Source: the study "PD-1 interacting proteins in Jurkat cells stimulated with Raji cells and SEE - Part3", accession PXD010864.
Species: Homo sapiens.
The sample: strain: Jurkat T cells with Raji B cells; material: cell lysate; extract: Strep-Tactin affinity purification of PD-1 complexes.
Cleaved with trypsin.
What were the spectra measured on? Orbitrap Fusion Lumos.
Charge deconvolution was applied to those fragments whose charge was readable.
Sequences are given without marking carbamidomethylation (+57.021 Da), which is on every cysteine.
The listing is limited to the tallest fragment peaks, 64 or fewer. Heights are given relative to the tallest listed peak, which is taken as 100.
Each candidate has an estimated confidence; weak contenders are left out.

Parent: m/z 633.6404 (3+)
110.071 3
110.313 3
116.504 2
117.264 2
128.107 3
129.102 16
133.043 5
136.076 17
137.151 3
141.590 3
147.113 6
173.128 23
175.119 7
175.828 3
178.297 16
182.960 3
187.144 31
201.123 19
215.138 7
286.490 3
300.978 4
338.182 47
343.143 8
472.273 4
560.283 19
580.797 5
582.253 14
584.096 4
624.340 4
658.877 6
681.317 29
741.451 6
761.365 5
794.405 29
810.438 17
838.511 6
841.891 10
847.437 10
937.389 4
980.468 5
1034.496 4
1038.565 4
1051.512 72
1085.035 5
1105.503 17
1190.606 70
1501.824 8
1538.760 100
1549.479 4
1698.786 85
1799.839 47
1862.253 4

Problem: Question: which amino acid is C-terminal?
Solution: Arginine (R).

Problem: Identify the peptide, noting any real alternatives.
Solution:
* VTCPNHPDAILVEDYR [99%]

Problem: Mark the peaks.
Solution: 110.071 is H immonium | 133.043 is C(cam) immonium | 136.076 is Y immonium | 173.128 is a2 | 175.119 is y1 | 201.123 is b2 | 338.182 is y2 | 343.143 is b3-H2O | 582.253 is y4 | 681.317 is y5 | 761.365 is y13-NH3²⁺ | 794.405 is y6 | 1105.503 is b10 | 1190.606 is y10 | 1538.760 is y13 | 1698.786 is y14 | 1799.839 is y15

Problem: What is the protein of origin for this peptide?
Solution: Transcription initiation factor IIB (GTF2B, Q00403), residues 13 to 28.

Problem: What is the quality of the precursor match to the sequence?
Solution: Theoretical m/z = 633.6404, thus error = +0.1 ppm.